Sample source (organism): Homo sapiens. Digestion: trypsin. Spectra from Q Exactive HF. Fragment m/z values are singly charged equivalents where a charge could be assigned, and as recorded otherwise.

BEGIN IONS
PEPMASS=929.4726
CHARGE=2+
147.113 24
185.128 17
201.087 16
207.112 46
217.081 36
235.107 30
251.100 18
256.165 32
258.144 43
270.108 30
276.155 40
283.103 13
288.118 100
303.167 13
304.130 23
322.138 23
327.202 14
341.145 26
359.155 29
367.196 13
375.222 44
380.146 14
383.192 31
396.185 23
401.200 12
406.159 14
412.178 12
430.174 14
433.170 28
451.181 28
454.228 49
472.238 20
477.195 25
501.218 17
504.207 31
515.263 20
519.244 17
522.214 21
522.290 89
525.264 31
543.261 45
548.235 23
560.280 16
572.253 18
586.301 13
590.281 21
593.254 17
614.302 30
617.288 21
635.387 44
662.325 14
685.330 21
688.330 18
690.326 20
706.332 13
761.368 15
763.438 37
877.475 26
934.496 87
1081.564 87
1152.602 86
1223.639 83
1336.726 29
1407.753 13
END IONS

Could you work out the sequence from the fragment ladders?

A neutral mass of 1856.931 Da follows from the precursor at m/z 929.4726 with charge 2+.

y ions read from the C-terminal end; the starting point is water plus a proton (19.018):
y1 147.113: +128.095 = K
y2 276.155: +129.042 = E
y3 375.222: +99.067 = V
y4 522.290: +147.068 = F
y(n) 763.438: +241.148 = a mass that would fit L/I + Q
y(n) 877.475: +114.037 = N
y(n) 934.496: +57.021 = G
y(n) 1081.564: +147.068 = F
y(n) 1152.602: +71.038 = A
y(n) 1223.639: +71.037 = A
y(n) 1336.726: +113.087 = L/I
y(n) 1407.753: +71.027 = A
From the final y ion to the whole peptide (MH+): 450.18 = an unresolved gap

b series, read from the N-terminus, starting from a proton (1.007):
b2 235.107: +234.100 = a mass that would fit A + Y, or F + S, or H + P
b3 322.138: +87.031 = S
b4 451.181: +129.043 = E
b5 522.214: +71.033 = A
b7 706.332: +184.118 = a mass that would fit A + L/I

The steps fix {234.100}SEALAAFGN{241.148}FVEK, where a mass stands for residues that they leave open. Any L could be I.

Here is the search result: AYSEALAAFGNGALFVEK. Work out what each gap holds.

- AY: calculated 234.100, observed 234.100
- GAL: calculated 241.143, observed 241.148
Peptide mass: 1856.931 Da (calculated).

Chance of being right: 99%
Interpreted peaks:
mz,ion
288.118,int SEA
522.290,y4
1081.564,y10
934.496,y9
1152.602,y11
1223.639,y12
207.112,a2
375.222,y3
258.144,y2-H2O
276.155,y2
763.438,y7
217.081,int SE
256.165,int ALA
504.207,b5-H2O
270.108,int SEA-H2O
235.107,b2
1336.726,y13
451.181,b4
433.170,b4-H2O
877.475,y8
147.113,y1
304.130,b3-H2O
322.138,b3
522.214,b5
617.288,b6-H2O
688.330,b7-H2O
251.100,int YS
185.128,int AL
201.087,int EA
327.202,int ALAA
380.146,int YSE
706.332,b7
1407.753,y14
401.200,int SEAL